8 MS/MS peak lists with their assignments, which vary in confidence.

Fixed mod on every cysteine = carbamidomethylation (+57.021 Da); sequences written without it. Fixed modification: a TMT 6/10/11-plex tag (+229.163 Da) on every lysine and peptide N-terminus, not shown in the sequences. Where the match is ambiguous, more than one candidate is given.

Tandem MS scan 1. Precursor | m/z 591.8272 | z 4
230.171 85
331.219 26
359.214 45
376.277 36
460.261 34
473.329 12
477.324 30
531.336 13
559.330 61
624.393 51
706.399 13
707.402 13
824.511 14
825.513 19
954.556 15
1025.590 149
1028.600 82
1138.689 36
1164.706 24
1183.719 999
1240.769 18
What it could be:
- TIDLCNNPM[Oxidation]TKEPK, probability 0.90
Peak assignments:
230.171 85 intact tag
331.219 26 b1
359.214 45 ?
376.277 36 y1
460.261 34 ?
473.329 12 y2
477.324 30 ?
531.336 13 a3
559.330 61 b3
624.393 51 ?
706.399 13 ?
707.402 13 ?
824.511 14 ?
825.513 19 ?
954.556 15 ?
1025.590 149 ?
1028.600 82 ?
1138.689 36 ?
1164.706 24 ?
1183.719 999 ?
1240.769 18 y7-CH4SO

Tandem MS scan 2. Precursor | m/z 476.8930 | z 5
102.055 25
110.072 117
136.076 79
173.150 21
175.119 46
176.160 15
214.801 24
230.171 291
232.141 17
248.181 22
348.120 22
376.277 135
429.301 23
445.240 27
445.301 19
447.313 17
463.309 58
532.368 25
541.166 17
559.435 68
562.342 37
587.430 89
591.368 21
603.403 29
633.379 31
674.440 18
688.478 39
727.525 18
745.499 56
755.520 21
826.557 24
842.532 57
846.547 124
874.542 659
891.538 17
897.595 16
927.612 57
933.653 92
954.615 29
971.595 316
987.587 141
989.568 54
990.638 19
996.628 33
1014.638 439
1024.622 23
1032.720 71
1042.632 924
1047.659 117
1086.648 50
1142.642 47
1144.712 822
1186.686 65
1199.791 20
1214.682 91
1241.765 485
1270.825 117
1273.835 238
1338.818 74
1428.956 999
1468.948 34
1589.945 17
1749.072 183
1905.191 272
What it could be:
- TKGEPAPPPGKAGEK, probability 0.98
Peak assignments:
102.055 25 imm. E
110.072 117 ?
136.076 79 ?
173.150 21 ?
175.119 46 ?
176.160 15 ?
214.801 24 ?
230.171 291 intact tag
232.141 17 ?
248.181 22 ?
348.120 22 ?
376.277 135 y1
429.301 23 internal KA
445.240 27 ?
445.301 19 ?
447.313 17 ?
463.309 58 ?
532.368 25 ?
541.166 17 ?
559.435 68 ?
562.342 37 y3
587.430 89 ?
591.368 21 ?
603.403 29 ?
633.379 31 y4
674.440 18 ?
688.478 39 b2
727.525 18 ?
745.499 56 b3
755.520 21 ?
826.557 24 ?
842.532 57 ?
846.547 124 a4
874.542 659 b4
891.538 17 ?
897.595 16 ?
927.612 57 ?
933.653 92 ?
954.615 29 ?
971.595 316 b5
987.587 141 ?
989.568 54 ?
990.638 19 y5
996.628 33 ?
1014.638 439 a6
1024.622 23 b6-H2O
1032.720 71 ?
1042.632 924 b6
1047.659 117 y6
1086.648 50 ?
1142.642 47 ?
1144.712 822 y7
1186.686 65 ?
1199.791 20 ?
1214.682 91 ?
1241.765 485 y8
1270.825 117 ?
1273.835 238 ?
1338.818 74 y9
1428.956 999 ?
1468.948 34 ?
1589.945 17 ?
1749.072 183 ?
1905.191 272 ?

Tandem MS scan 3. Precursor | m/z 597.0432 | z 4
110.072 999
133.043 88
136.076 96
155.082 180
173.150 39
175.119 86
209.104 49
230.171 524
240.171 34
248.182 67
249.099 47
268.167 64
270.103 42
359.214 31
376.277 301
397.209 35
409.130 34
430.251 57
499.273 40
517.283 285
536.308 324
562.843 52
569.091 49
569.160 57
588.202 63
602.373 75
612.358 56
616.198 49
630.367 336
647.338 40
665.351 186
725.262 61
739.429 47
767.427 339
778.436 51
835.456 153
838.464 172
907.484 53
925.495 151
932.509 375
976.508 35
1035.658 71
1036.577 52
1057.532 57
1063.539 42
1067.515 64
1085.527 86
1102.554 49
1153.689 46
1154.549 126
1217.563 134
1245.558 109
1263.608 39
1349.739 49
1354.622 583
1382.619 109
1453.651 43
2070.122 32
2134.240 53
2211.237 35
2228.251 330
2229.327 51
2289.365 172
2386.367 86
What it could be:
- EASIHASCCHAPGLECK, probability 0.99
Peak assignments:
110.072 999 imm. H
133.043 88 imm. C(cam)
136.076 96 ?
155.082 180 internal PG
173.150 39 ?
175.119 86 ?
209.104 49 internal HA
230.171 524 intact tag
240.171 34 ?
248.182 67 ?
249.099 47 ?
268.167 64 internal PGL
270.103 42 ?
359.214 31 b1
376.277 301 y1
397.209 35 internal PGLE
409.130 34 ?
430.251 57 b2
499.273 40 b3-H2O
517.283 285 b3
536.308 324 y2
562.843 52 ?
569.091 49 ?
569.160 57 ?
588.202 63 ?
602.373 75 a4
612.358 56 b4-H2O
616.198 49 ?
630.367 336 b4
647.338 40 y3-H2O
665.351 186 y3
725.262 61 ?
739.429 47 a5
767.427 339 b5
778.436 51 y4
835.456 153 y5
838.464 172 b6
907.484 53 b7-H2O
925.495 151 b7
932.509 375 y6
976.508 35 ?
1035.658 71 ?
1036.577 52 ?
1057.532 57 a8
1063.539 42 ?
1067.515 64 b8-H2O
1085.527 86 b8
1102.554 49 ?
1153.689 46 ?
1154.549 126 ?
1217.563 134 a9
1245.558 109 b9
1263.608 39 ?
1349.739 49 ?
1354.622 583 a10
1382.619 109 b10
1453.651 43 b11
2070.122 32 ?
2134.240 53 ?
2211.237 35 ?
2228.251 330 ?
2229.327 51 ?
2289.365 172 ?
2386.367 86 ?

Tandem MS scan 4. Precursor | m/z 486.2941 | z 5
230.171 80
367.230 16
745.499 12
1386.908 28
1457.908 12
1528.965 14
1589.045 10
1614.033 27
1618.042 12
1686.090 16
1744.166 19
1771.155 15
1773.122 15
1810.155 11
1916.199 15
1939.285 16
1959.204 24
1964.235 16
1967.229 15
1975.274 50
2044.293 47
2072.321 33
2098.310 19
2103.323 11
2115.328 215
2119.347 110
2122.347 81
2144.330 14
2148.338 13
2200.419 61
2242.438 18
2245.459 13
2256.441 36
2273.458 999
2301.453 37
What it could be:
- HVEVEKQQKEEK, probability 0.60
Peak assignments:
230.171 80 intact tag
367.230 16 b1
745.499 12 ?
1386.908 28 ?
1457.908 12 ?
1528.965 14 ?
1589.045 10 ?
1614.033 27 ?
1618.042 12 ?
1686.090 16 ?
1744.166 19 ?
1771.155 15 ?
1773.122 15 ?
1810.155 11 ?
1916.199 15 ?
1939.285 16 ?
1959.204 24 ?
1964.235 16 ?
1967.229 15 ?
1975.274 50 ?
2044.293 47 ?
2072.321 33 ?
2098.310 19 ?
2103.323 11 ?
2115.328 215 ?
2119.347 110 ?
2122.347 81 ?
2144.330 14 ?
2148.338 13 ?
2200.419 61 ?
2242.438 18 ?
2245.459 13 ?
2256.441 36 ?
2273.458 999 ?
2301.453 37 ?

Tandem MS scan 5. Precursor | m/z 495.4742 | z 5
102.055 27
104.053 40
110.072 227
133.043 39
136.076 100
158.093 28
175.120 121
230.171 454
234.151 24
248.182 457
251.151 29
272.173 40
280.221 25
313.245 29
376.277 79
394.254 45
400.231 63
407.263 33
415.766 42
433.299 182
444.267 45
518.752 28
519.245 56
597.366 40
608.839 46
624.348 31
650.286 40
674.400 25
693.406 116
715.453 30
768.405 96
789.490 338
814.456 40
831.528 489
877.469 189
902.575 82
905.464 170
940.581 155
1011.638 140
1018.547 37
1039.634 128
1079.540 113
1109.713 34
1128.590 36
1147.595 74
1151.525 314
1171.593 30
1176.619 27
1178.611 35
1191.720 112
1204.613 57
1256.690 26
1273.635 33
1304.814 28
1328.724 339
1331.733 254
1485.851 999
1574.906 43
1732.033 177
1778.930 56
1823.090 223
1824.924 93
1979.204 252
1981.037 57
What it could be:
- QHICHIEGCGKVYGK, probability 0.90
Peak assignments:
102.055 27 imm. E
104.053 40 ?
110.072 227 imm. H
133.043 39 imm. C(cam)
136.076 100 imm. Y
158.093 28 ?
175.120 121 ?
230.171 454 intact tag
234.151 24 ?
248.182 457 ?
251.151 29 ?
272.173 40 ?
280.221 25 ?
313.245 29 ?
376.277 79 y1
394.254 45 ?
400.231 63 ?
407.263 33 ?
415.766 42 ?
433.299 182 y2
444.267 45 ?
518.752 28 ?
519.245 56 ?
597.366 40 ?
608.839 46 ?
624.348 31 ?
650.286 40 ?
674.400 25 ?
693.406 116 ?
715.453 30 ?
768.405 96 b4
789.490 338 ?
814.456 40 ?
831.528 489 ?
877.469 189 a5
902.575 82 ?
905.464 170 b5
940.581 155 ?
1011.638 140 ?
1018.547 37 b6
1039.634 128 ?
1079.540 113 ?
1109.713 34 y6
1128.590 36 ?
1147.595 74 b7
1151.525 314 ?
1171.593 30 ?
1176.619 27 a8
1178.611 35 ?
1191.720 112 ?
1204.613 57 b8
1256.690 26 ?
1273.635 33 ?
1304.814 28 ?
1328.724 339 ?
1331.733 254 ?
1485.851 999 ?
1574.906 43 ?
1732.033 177 ?
1778.930 56 b11
1823.090 223 ?
1824.924 93 ?
1979.204 252 ?
1981.037 57 ?

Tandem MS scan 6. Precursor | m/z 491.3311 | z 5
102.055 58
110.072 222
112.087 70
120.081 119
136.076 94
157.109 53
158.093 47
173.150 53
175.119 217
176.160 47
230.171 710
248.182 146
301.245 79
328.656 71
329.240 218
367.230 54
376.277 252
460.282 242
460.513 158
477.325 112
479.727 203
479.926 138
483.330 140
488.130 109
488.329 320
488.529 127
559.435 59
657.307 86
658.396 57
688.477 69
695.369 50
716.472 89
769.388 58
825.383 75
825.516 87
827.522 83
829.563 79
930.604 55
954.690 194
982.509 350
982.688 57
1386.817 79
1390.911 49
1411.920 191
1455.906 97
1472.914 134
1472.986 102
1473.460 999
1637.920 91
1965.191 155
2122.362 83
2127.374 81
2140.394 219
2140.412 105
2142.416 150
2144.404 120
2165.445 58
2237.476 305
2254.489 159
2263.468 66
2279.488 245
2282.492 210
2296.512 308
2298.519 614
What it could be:
- KELTLLGKPKRPR, probability 0.90
Peak assignments:
102.055 58 imm. E
110.072 222 ?
112.087 70 imm. R-NH3
120.081 119 ?
136.076 94 ?
157.109 53 y1-H2O
158.093 47 y1-NH3
173.150 53 ?
175.119 217 y1
176.160 47 ?
230.171 710 intact tag
248.182 146 ?
301.245 79 ?
328.656 71 ?
329.240 218 ?
367.230 54 ?
376.277 252 ?
460.282 242 ?
460.513 158 ?
477.325 112 ?
479.727 203 ?
479.926 138 ?
483.330 140 ?
488.130 109 ?
488.329 320 ?
488.529 127 ?
559.435 59 a1
657.307 86 ?
658.396 57 ?
688.477 69 a2
695.369 50 ?
716.472 89 b2
769.388 58 ?
825.383 75 ?
825.516 87 ?
827.522 83 ?
829.563 79 b3
930.604 55 b4
954.690 194 ?
982.509 350 ?
982.688 57 ?
1386.817 79 ?
1390.911 49 ?
1411.920 191 ?
1455.906 97 ?
1472.914 134 ?
1472.986 102 ?
1473.460 999 ?
1637.920 91 ?
1965.191 155 ?
2122.362 83 ?
2127.374 81 ?
2140.394 219 ?
2140.412 105 ?
2142.416 150 ?
2144.404 120 ?
2165.445 58 ?
2237.476 305 ?
2254.489 159 ?
2263.468 66 ?
2279.488 245 ?
2282.492 210 ?
2296.512 308 ?
2298.519 614 ?

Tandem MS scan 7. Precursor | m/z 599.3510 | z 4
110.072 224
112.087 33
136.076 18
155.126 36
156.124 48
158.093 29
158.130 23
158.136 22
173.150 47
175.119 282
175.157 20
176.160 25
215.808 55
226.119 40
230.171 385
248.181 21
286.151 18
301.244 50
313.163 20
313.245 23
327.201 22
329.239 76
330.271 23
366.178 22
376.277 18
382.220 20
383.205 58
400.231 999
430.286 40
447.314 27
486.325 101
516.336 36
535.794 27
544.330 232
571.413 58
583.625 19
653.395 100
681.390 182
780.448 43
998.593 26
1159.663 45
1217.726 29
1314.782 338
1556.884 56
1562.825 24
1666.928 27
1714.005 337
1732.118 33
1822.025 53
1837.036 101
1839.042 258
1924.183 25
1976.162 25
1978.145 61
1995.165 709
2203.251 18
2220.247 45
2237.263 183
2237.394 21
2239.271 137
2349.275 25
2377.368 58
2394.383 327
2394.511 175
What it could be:
- VTNHPSNKVKSDPQR, probability 0.90
Peak assignments:
110.072 224 imm. H
112.087 33 imm. R-NH3
136.076 18 ?
155.126 36 ?
156.124 48 ?
158.093 29 y1-NH3
158.130 23 ?
158.136 22 ?
173.150 47 ?
175.119 282 y1
175.157 20 ?
176.160 25 ?
215.808 55 ?
226.119 40 internal PQ
230.171 385 intact tag
248.181 21 ?
286.151 18 y2-NH3
301.244 50 a1
313.163 20 ?
313.245 23 ?
327.201 22 ?
329.239 76 b1
330.271 23 ?
366.178 22 ?
376.277 18 ?
382.220 20 y3-H2O
383.205 58 y3-NH3
400.231 999 y3
430.286 40 b2
447.314 27 ?
486.325 101 ?
516.336 36 a3
535.794 27 ?
544.330 232 b3
571.413 58 ?
583.625 19 ?
653.395 100 a4
681.390 182 b4
780.448 43 ?
998.593 26 ?
1159.663 45 ?
1217.726 29 ?
1314.782 338 ?
1556.884 56 ?
1562.825 24 ?
1666.928 27 ?
1714.005 337 y11
1732.118 33 ?
1822.025 53 ?
1837.036 101 ?
1839.042 258 ?
1924.183 25 ?
1976.162 25 ?
1978.145 61 b12-NH3
1995.165 709 b12
2203.251 18 b14-NH3
2220.247 45 ?
2237.263 183 ?
2237.394 21 ?
2239.271 137 ?
2349.275 25 ?
2377.368 58 ?
2394.383 327 prec
2394.511 175 ?

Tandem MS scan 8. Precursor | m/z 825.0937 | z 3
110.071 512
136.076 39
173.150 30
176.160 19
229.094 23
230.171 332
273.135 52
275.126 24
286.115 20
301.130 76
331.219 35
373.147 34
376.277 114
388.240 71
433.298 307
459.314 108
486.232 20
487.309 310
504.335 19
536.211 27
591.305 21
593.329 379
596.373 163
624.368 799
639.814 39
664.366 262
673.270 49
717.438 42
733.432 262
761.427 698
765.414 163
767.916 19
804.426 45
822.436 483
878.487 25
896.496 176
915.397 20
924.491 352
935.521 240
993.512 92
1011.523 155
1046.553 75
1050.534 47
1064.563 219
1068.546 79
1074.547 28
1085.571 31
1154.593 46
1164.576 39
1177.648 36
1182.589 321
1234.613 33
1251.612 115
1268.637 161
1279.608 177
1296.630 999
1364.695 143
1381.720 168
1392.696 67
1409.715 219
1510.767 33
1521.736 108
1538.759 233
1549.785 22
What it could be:
- TGVHHYSGNNIELGTACGK, probability 0.99
Peak assignments:
110.071 512 imm. H
136.076 39 imm. Y
173.150 30 ?
176.160 19 ?
229.094 23 internal NN
230.171 332 intact tag
273.135 52 internal HY-CO
275.126 24 internal HH
286.115 20 internal GNN
301.130 76 internal HY
331.219 35 b1
373.147 34 internal SGNN
376.277 114 y1
388.240 71 b2
433.298 307 y2
459.314 108 a3
486.232 20 ?
487.309 310 b3
504.335 19 ?
536.211 27 ?
591.305 21 ?
593.329 379 y3
596.373 163 a4
624.368 799 b4
639.814 39 b10-H2O++
664.366 262 y4
673.270 49 ?
717.438 42 ?
733.432 262 a5
761.427 698 b5
765.414 163 y5
767.916 19 ?
804.426 45 y6-H2O
822.436 483 y6
878.487 25 ?
896.496 176 a6
915.397 20 ?
924.491 352 b6
935.521 240 y7
993.512 92 b7-H2O
1011.523 155 b7
1046.553 75 y8-H2O
1050.534 47 b8-H2O
1064.563 219 y8
1068.546 79 b8
1074.547 28 ?
1085.571 31 ?
1154.593 46 a9
1164.576 39 b9-H2O
1177.648 36 y9
1182.589 321 b9
1234.613 33 ?
1251.612 115 ?
1268.637 161 a10
1279.608 177 b10-NH3
1296.630 999 b10
1364.695 143 ?
1381.720 168 a11
1392.696 67 b11-NH3
1409.715 219 b11
1510.767 33 a12
1521.736 108 b12-NH3
1538.759 233 b12
1549.785 22 y13

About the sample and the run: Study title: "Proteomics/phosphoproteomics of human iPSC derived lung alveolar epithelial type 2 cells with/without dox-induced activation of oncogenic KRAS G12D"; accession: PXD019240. The sample was taken from Homo sapiens. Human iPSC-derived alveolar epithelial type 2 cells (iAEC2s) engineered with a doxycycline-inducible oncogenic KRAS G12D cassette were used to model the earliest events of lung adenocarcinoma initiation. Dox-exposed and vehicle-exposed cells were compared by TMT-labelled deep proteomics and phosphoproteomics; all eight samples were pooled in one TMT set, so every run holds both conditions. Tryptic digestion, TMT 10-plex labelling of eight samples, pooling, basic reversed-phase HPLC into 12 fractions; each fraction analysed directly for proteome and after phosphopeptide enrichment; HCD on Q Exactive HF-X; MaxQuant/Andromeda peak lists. The peptides result from digestion with trypsin. The instrument was Q Exactive HF-X. Processing: isotope clusters collapsed and converted to charge 1; other peaks left as measured.